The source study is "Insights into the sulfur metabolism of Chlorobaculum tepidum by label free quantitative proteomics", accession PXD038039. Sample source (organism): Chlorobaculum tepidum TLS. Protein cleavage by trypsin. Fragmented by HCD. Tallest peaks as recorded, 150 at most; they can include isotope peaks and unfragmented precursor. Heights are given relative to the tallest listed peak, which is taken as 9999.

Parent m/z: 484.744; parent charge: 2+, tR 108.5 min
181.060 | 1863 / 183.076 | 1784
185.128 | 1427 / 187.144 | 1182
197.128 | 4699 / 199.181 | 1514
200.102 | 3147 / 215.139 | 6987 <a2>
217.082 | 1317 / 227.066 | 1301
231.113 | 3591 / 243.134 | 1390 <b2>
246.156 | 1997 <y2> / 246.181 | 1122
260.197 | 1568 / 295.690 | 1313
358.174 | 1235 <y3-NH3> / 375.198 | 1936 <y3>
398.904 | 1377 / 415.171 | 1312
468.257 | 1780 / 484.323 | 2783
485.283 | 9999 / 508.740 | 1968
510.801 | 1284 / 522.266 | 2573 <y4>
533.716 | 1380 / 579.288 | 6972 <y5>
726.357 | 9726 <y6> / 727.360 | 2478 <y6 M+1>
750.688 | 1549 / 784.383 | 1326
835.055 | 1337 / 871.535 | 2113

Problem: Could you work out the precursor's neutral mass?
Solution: From (m/z − 1.00728) × 2 we get 967.473 Da.

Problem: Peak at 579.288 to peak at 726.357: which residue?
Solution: The observed gap, 147.069, agrees with the residue mass of phenylalanine (F), 147.068.

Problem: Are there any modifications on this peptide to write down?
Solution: No modification to report.

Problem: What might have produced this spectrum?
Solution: EIFGFEAR - 0.99

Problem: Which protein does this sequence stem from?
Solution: CRISPR-associated helicase Cas3 (CT1971, Q8KB27), residues 249 to 256.